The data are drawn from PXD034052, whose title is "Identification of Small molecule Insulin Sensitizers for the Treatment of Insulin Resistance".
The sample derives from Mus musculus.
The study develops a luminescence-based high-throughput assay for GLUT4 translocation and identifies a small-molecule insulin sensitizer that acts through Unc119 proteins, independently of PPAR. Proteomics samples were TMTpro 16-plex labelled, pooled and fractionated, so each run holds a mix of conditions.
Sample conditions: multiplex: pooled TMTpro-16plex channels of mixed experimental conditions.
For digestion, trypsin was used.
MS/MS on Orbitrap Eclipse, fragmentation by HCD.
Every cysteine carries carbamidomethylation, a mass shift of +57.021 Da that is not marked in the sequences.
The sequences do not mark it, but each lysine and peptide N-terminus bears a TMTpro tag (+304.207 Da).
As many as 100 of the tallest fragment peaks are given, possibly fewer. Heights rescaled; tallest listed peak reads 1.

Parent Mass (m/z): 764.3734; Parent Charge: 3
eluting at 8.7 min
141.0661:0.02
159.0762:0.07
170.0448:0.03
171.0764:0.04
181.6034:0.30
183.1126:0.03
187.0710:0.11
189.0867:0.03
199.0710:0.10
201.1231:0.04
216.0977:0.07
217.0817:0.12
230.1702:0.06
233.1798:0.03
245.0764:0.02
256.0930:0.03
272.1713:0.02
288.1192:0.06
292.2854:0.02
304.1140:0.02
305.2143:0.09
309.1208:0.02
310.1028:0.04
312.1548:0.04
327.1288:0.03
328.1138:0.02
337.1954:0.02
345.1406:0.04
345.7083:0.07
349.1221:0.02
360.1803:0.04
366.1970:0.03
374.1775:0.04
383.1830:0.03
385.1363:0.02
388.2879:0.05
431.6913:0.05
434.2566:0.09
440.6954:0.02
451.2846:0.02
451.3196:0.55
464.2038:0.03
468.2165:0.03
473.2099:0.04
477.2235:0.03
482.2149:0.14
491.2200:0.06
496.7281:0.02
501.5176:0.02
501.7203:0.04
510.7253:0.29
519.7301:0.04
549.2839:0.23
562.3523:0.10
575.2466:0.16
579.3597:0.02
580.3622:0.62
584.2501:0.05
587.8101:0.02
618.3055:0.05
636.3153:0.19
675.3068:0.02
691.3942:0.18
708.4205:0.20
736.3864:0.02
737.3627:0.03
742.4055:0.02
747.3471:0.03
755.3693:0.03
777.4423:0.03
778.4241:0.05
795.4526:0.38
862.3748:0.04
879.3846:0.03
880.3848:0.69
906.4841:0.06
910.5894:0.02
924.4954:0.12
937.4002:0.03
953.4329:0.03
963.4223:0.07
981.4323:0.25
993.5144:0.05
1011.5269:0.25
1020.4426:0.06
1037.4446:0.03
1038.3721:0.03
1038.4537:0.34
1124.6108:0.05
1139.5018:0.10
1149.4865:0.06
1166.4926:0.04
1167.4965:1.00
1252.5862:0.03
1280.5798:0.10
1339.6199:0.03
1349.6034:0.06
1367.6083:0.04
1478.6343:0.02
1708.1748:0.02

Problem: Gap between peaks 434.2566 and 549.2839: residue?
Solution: The spacing of 115.0273 matches aspartate (D), whose residue mass is 115.0269.

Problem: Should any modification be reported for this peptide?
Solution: No, none.

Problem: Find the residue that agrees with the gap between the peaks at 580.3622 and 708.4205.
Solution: Between the peaks lies a gap of 128.0583, matching glutamine (Q), for which the residue mass is 128.0586.

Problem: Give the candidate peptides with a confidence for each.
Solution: {"EDSEDTGELSESQEK": "99%"}

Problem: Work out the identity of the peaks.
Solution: TG-H2O internal at 141.0661; TG internal at 159.0762; LS-H2O internal at 183.1126; GE internal at 187.0710; SE-CO internal at 189.0867; SE-H2O internal at 199.0710; LS internal at 201.1231; SQ internal at 216.0977; SE internal at 217.0817; ED internal at 245.0764; TGE internal at 288.1192; SES internal at 304.1140; intact tag at 305.2143; ESQ-H2O internal at 327.1288; ESQ internal at 345.1406; y3-H2O²⁺ at 345.7083; b1 at 434.2566; y1 at 451.3196; b2 at 549.2839; y2-H2O at 562.3523; y2 at 580.3622; b3-H2O at 618.3055; b3 at 636.3153; y3-NH3 at 691.3942; y3 at 708.4205; b4-H2O at 747.3471; y11-NH3²⁺ at 755.3693; y4-H2O at 777.4423; y4-NH3 at 778.4241; y4 at 795.4526; b5-H2O at 862.3748; b5 at 880.3848; y5-H2O at 906.4841; y5 at 924.4954; a6 at 953.4329; b6-H2O at 963.4223; b6 at 981.4323; y6-H2O at 993.5144; y6 at 1011.5269; b7-H2O at 1020.4426; b7 at 1038.4537; y7 at 1124.6108; a8 at 1139.5018; b8-H2O at 1149.4865; b8 at 1167.4965; a9 at 1252.5862; b9 at 1280.5798; a10 at 1339.6199; b10-H2O at 1349.6034; b10 at 1367.6083; b11-H2O at 1478.6343

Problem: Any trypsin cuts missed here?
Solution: No site was missed.

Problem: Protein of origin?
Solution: SH3 domain-binding glutamic acid-rich protein (Sh3bgr, Q9WUZ7), residues 144 to 158.

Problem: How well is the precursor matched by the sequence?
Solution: The computed m/z is 764.3721; the error is therefore +1.7 ppm.